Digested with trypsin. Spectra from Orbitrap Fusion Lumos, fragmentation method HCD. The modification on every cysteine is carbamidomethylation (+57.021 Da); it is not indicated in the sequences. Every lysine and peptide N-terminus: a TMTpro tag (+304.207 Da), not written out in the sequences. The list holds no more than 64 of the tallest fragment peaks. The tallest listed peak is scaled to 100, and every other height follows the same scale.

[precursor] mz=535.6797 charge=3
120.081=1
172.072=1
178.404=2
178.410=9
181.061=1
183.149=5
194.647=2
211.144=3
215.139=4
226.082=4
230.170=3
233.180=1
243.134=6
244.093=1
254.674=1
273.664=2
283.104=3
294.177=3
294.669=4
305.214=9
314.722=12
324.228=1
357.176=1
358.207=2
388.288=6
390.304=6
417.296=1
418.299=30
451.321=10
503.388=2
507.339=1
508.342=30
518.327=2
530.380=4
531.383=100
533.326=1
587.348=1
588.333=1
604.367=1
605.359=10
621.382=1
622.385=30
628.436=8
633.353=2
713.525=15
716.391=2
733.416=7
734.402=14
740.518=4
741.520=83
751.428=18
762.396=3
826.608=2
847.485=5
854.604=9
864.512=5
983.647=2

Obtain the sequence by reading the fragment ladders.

The precursor at m/z 535.6797 with charge 3+ has a neutral mass of 1604.017 Da.

y series, C-terminal end first, starting from the mass of water plus a proton (19.018):
y1 451.321: +432.303 = K(+304.21)
y2 508.342: +57.021 = G
y3 622.385: +114.043 = N
y4 751.428: +129.043 = E
y5 864.512: +113.084 = L/I
MH+ minus the last y ion: 740.51 = unidentified residues

Beginning at a proton (1.007), read the b ions from the N-terminus:
b1 418.299: +417.292 = L/I with the terminal +304.21
b2 531.383: +113.084 = L/I
b3 628.436: +97.053 = P
b4 741.520: +113.084 = L/I
b5 854.604: +113.084 = L/I
b6 983.647: +129.043 = E
Delta mass, final b ion to full peptide (MH+ minus water): 603.37 = unidentified residues

Answer: the peptide is ILPIIENGK, with calculated mass 1604.016 Da. Telling L from I takes more than these masses.

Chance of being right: 99%
Interpreted peaks:
- 172.072: internal-NG
- 183.149: internal-LP-CO
- 211.144: internal-LP
- 215.139: internal-IE-CO
- 226.082: internal-EN-H2O
- 243.134: internal-IE
- 244.093: internal-EN
- 254.674: y2 2+
- 305.214: whole tag
- 324.228: internal-LPI
- 357.176: internal-IEN
- 390.304: a1
- 418.299: b1
- 451.321: y1
- 503.388: a2
- 508.342: y2
- 531.383: b2
- 605.359: y3-NH3
- 622.385: y3
- 628.436: b3
- 713.525: a4
- 733.416: y4-H2O
- 734.402: y4-NH3
- 741.520: b4
- 751.428: y4
- 826.608: a5
- 847.485: y5-NH3
- 854.604: b5
- 864.512: y5
- 983.647: b6